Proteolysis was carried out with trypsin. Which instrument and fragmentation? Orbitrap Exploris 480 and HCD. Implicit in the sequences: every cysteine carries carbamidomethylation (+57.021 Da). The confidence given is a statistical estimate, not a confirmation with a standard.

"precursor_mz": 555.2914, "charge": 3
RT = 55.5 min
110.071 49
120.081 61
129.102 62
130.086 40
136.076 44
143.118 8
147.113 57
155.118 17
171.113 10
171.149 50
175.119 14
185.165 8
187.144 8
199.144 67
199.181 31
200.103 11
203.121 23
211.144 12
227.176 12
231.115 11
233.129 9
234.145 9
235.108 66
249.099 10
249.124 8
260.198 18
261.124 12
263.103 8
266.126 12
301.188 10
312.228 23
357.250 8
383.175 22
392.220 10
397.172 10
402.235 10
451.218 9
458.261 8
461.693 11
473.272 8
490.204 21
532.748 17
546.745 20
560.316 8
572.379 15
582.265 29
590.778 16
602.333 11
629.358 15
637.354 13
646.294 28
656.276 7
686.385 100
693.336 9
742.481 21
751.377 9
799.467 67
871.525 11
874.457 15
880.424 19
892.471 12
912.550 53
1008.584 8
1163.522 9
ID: DFQHQHEGIAQLLK (99%)
Modifications: none; Matched intensity: 41%; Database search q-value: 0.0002; Measured neutral mass: 1662.852 Da; Residues whose order the peaks leave open: D1-F2, H4-Q5
Labelled peaks:
110.071,H immonium
120.081,F immonium
129.102,y1-H2O
130.086,y1-NH3
147.113,y1
187.144,y3^2
235.108,a2
260.198,y2
263.103,b2
397.172,b6^2
461.693,b7^2
490.204,b8^2
546.745,b9^2
560.316,y10-NH3^2
572.379,y5
582.265,b10^2
637.354,y11^2
646.294,b11^2
656.276,b5
742.481,y7
871.525,y8
1008.584,y9
1163.522,b10